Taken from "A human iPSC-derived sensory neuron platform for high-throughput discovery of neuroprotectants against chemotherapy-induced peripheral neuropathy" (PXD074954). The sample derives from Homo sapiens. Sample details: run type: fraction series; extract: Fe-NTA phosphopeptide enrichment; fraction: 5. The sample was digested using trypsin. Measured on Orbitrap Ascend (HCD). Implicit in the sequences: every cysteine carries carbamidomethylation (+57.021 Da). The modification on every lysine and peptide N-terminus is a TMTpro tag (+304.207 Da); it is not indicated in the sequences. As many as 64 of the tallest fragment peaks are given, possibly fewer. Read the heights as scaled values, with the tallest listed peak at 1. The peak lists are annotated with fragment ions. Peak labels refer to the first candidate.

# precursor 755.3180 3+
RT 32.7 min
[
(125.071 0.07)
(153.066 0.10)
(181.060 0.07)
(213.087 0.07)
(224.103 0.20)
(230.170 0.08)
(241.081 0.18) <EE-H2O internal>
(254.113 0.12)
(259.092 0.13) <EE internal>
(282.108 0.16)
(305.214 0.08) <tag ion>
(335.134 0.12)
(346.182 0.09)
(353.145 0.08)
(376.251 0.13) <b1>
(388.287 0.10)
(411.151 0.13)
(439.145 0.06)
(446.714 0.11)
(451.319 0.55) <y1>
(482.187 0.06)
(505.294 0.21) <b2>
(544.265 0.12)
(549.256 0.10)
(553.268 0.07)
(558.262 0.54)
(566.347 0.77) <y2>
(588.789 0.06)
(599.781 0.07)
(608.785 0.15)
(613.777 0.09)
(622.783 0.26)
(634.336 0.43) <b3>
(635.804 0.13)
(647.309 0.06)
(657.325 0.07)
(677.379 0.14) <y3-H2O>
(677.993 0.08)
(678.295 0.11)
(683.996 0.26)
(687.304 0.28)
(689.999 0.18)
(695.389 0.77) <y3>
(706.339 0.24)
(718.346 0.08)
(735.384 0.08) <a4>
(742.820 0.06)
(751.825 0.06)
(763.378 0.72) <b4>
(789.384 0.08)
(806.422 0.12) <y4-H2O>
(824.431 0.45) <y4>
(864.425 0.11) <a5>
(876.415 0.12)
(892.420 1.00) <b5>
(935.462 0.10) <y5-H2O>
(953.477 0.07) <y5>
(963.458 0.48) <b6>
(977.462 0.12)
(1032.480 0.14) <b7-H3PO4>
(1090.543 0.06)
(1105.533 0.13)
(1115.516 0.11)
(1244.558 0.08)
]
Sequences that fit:
- AEEEEAS(ph)T(ph)EEEDK: 99%
Mods: phosphorylation on S7 and phosphorylation on T8; Chemical formula: C74[13C]14H142N16[15N]4O44P2; Error: +0.3 ppm; Bonds covered: 11 of 12; Source protein: Protein scribble homolog (SCRIB, Q14160); Taxon: Homo sapiens; Order not shown by the fragments: S7-T8